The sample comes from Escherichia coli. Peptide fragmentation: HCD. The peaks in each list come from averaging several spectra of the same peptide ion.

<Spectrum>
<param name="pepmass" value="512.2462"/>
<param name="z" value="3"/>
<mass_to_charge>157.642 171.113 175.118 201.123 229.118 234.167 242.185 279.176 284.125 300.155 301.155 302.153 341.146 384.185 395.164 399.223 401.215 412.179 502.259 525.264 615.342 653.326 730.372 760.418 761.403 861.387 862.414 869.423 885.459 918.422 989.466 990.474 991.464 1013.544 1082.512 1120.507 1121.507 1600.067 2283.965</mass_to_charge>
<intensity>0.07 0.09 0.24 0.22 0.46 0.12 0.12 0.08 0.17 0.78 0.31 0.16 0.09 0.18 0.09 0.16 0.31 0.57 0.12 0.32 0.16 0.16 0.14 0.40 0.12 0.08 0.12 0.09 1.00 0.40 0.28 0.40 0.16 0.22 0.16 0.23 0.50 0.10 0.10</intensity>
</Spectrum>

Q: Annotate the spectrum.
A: 175.118 -> y1 +R; 401.215 -> y3 +PE; 502.259 -> y4 +T; 615.342 -> y5 +I; 730.372 -> y6 +D; 918.422 -> y8 +GM; 989.466 -> y9 +A; 229.118 -> b2 +VE; 300.155 -> b3 +A; 399.223 -> b4 +V; 384.185 -> y3-17; 201.123 -> a2; 301.155 -> b3+i

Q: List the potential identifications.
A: VEAVM(ox)AGMDITPER
Estimated probability: 0.99

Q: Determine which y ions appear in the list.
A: y1, y3, y4, y5, y6, y8 and y9.

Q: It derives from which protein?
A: Putative ABC transporter arginine-binding protein 2 (artI, P30859), residues 81 to 94.